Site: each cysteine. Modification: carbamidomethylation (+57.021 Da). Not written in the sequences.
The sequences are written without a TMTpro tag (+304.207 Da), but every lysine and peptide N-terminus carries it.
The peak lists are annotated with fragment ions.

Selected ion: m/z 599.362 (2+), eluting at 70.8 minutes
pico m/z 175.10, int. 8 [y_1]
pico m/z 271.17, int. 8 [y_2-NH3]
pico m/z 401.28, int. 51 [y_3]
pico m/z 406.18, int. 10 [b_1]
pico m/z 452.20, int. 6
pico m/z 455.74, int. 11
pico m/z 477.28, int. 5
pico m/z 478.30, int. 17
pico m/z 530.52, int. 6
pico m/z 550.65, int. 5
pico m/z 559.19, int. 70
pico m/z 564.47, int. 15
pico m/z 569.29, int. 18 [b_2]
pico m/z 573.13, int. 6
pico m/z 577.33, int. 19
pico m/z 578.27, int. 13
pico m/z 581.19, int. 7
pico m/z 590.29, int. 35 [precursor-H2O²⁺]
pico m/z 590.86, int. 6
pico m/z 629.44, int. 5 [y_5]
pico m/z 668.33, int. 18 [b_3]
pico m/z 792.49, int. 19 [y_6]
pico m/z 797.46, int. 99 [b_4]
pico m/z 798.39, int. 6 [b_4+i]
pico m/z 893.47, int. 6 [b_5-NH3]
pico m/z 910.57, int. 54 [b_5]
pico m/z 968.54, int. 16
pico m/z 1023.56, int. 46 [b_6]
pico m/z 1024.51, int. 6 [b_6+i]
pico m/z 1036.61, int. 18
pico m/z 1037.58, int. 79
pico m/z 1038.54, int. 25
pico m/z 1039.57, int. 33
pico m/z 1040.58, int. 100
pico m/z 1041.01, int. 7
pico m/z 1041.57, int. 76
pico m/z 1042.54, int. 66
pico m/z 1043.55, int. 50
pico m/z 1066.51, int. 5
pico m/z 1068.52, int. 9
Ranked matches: {"TYVELIR": 0.99}
Monoisotopic mass: 1196.7090 Da
Share of listed intensity explained: 37%
Neutral mass: 1196.709 Da
Order not fixed by the main ion series: none

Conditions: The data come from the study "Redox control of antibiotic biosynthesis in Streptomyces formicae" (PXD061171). Organism of origin: Streptomyces formicae. Sample details: material: whole-cell biomass; medium: SFM agar; time: 5 days growth. Digested with trypsin. The instrument in this experiment was Orbitrap Eclipse; ions were fragmented by CID. Low-resolution MS/MS; allow 0.5 m/z on fragment masses.